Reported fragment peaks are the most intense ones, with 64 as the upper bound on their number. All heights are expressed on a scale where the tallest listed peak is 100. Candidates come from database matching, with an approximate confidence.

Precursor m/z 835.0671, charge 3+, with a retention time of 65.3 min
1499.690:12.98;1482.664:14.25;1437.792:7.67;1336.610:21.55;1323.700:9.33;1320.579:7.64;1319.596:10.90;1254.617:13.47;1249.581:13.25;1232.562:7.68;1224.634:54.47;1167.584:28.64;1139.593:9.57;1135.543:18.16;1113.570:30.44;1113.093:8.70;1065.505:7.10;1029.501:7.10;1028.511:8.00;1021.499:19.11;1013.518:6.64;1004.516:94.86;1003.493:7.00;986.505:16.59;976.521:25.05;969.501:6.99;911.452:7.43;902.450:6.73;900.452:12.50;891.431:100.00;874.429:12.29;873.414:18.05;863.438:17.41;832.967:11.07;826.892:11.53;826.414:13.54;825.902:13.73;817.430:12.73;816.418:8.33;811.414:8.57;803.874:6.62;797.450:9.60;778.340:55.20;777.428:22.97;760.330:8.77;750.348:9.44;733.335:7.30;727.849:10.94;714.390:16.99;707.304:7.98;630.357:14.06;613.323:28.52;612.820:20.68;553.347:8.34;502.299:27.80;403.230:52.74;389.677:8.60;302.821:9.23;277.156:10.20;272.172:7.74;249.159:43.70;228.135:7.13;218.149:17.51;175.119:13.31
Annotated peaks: 218.149: y2, 403.230: y4, 502.299: y5, 630.357: y6, 777.428: y7, 1021.499: y9, 1135.543: y10, 1249.581: y11, 1336.610: y12, 1499.690: y13, 750.348: y13++, 863.438: y15++, 707.304: b6, 778.340: b7, 389.677: b7++, 891.431: b8, 1004.516: b9, 1167.584: b10, 1254.617: b11, 613.323: y6-NH3, 1003.493: y9-H2O, 1232.562: y11-NH3, 1319.596: y12-NH3, 1482.664: y13-NH3, 760.330: b7-H2O, 873.414: b8-H2O, 986.505: b9-H2O, 733.335: b13-NH3++, 976.521: a9, 228.135: QV internal, 249.159: IY-CO internal, 277.156: IY internal
Proposed sequence: TSRPENAIIYSNNEDFQVGQAK with a sodium ion in place of a proton (+21.982 Da); the site is not settled
Confidence in the match: 90%
Alternative assignments: none
From protein: Transketolase (Tkt, P40142)
Neutral mass: 2502.179 Da

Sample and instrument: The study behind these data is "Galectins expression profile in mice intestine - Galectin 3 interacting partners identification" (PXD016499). Organism of origin: Mus musculus. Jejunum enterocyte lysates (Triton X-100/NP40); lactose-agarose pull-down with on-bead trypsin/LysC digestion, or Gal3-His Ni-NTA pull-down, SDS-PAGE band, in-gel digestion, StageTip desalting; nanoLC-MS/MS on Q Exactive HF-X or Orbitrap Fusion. The sample: strain: C57BL/6; material: jejunum enterocytes. Proteins were proteolysed with trypsin. Fragmentation used: HCD.